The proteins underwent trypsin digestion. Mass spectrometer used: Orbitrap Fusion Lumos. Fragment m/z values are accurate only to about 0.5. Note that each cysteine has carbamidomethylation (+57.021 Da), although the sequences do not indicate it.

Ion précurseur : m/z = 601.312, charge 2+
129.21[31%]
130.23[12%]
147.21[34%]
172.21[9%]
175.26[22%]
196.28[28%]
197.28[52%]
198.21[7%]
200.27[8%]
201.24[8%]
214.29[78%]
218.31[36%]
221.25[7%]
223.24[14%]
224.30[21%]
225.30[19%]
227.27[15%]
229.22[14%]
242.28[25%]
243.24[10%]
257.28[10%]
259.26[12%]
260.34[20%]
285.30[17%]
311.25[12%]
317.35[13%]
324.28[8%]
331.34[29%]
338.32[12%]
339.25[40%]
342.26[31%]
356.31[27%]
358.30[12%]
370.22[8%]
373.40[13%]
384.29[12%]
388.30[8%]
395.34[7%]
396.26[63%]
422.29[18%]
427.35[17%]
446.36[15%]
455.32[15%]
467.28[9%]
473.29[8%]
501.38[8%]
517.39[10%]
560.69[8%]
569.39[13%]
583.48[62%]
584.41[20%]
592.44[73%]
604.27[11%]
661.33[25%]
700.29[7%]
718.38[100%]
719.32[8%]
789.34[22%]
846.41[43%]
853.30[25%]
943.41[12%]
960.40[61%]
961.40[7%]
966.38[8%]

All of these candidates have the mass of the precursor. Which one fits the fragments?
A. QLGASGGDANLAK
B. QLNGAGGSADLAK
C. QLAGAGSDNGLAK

The answer is B. b and y ions with a match: 7 for A, 14 for B and 8 for C.

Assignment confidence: almost certain, 99%
Fragment annotation: 129.21 y1-H2O; 147.21 y1; 200.27 y2-H2O; 214.29 a2; 218.31 y2; 224.30 b2-H2O; 242.28 b2; 331.34 y3; 338.32 b3-H2O; 339.25 b3-NH3; 356.31 b3; 396.26 b4-NH3; 446.36 y4; 467.28 b5-NH3; 517.39 y5; 592.44 prec-H2O 2+; 604.27 y6; 661.33 y7; 700.29 y8-H2O; 718.38 y8; 719.32 y8 isotope; 789.34 y9; 846.41 y10; 853.30 b10-H2O; 960.40 y11; 961.40 y11 isotope; 966.38 b11-H2O